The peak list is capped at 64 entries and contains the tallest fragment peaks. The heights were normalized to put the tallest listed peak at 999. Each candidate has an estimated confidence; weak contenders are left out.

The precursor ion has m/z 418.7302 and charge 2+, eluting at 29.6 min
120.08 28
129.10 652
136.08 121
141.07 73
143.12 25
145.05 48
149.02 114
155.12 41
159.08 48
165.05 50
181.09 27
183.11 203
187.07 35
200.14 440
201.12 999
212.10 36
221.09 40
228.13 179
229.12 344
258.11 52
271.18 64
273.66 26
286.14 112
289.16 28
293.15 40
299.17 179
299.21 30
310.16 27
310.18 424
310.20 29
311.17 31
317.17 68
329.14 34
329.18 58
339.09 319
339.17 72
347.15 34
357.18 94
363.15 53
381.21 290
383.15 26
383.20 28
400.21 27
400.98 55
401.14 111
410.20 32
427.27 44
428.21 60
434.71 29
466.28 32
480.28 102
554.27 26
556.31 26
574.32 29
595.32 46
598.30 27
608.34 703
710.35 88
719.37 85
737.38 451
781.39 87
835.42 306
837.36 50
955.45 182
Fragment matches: imm(Y) = 136.08; int AK = 200.14; a2 = 201.12; int GAV = 228.13; b2 = 229.12; int EGA = 258.11; b3 = 286.14; y2-17 = 293.15; int GAVA = 299.17; int VAK = 299.21; y2 = 310.18; a4 = 329.18; b4-18 = 339.17; b4 = 357.18; y3 = 381.21; y4 = 480.28; y6 = 608.34; y7-18 = 719.37; y7 = 737.38
Peptide candidates:
- VEGAVAKY	99%
Modifications: none; Formula: C38H61N9O12; Calculated mass: 835.4440 Da; Matched intensity: 58%; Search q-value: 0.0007; Protein match: Prostaglandin E synthase 2 (PTGES2, Q9H7Z7); Taxon: Homo sapiens; Observed mass: 835.446 Da
Likely also present: GELSSADEKRY [z=3] - b2 = 187.07; y3 = 466.28; y4 = 595.32; y5 = 710.35; y6 = 781.39; y8 = 955.45

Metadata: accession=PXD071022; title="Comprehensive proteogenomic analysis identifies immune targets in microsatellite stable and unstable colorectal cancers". Sample from Homo sapiens. Recorded for this sample: material: primary tumor tissue (large intestine); clinical group: colorectal adenocarcinoma; extract: HLA class I peptides (W6/32 immunoprecipitation). Digestion: none; peptides measured without protease treatment. MS used: Orbitrap Ascend.